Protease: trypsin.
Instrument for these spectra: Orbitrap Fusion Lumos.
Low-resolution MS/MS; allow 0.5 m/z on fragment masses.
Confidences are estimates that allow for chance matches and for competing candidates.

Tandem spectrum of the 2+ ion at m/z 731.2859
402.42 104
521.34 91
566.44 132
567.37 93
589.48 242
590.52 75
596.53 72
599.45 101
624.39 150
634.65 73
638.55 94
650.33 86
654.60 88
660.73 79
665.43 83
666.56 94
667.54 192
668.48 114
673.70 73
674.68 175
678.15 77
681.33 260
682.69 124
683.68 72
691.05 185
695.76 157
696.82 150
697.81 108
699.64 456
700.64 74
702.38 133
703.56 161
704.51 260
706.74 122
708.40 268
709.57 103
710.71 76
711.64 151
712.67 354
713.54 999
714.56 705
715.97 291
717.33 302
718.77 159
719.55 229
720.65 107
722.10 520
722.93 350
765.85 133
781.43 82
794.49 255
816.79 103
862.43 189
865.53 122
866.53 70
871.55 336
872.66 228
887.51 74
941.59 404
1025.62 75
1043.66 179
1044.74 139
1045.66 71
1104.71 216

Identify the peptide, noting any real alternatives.
GANDYM[Oxidation]LDEM[Oxidation]DR 0.99

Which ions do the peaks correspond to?
521.34 -> b5, 566.44 -> y4, 650.33 -> b6-H2O, 667.54 -> y10++, 681.33 -> y5, 722.10 -> parent-H2O++, 781.43 -> b7, 794.49 -> y6, 941.59 -> y7, 1025.62 -> b9, 1104.71 -> y8

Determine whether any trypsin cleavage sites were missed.
None.

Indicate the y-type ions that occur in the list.
y4, y5, y6, y7, y8 and y10.

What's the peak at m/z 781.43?
At m/z 781.43: b7, corresponding to the first 7 residues (GANDYML), charge 1+.

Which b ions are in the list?
b5, b7 and b9.